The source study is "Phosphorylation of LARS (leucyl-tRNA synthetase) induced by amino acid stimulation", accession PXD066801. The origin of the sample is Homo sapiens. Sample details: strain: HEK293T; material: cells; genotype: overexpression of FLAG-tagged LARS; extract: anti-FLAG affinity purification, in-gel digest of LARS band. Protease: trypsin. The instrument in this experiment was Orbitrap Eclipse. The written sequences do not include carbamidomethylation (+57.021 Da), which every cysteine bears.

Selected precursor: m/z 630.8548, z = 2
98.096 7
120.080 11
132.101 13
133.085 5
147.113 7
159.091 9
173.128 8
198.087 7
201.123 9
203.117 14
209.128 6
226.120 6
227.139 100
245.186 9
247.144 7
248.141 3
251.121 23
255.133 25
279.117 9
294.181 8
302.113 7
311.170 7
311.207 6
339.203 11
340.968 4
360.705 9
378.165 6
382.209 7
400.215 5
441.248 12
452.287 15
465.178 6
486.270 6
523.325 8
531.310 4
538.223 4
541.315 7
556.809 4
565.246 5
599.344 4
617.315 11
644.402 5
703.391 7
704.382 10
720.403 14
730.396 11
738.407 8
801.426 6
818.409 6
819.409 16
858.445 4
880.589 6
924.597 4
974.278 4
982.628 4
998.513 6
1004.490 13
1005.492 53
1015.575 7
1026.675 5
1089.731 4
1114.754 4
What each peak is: 251.121 -> a2 | 132.101 -> y1 | 617.315 -> b6 | 730.396 -> b7 | 120.080 -> Imm-F | 245.186 -> y2 | 279.117 -> b2 | 801.426 -> b8 | 998.513 -> b11-H2O | 644.402 -> y7 | 858.445 -> b9 | 531.310 -> y6
Best match: FMPAGLIAGASLL (prob. 0.99)
Modified residues: none; Molecular formula: C59H97N13O15S; Precursor error: +0.2 ppm; Share of listed intensity explained: 18%; Bonds covered: 7 of 12; Residues whose order the peaks leave open: F1-M2, P3-L6, A10-S11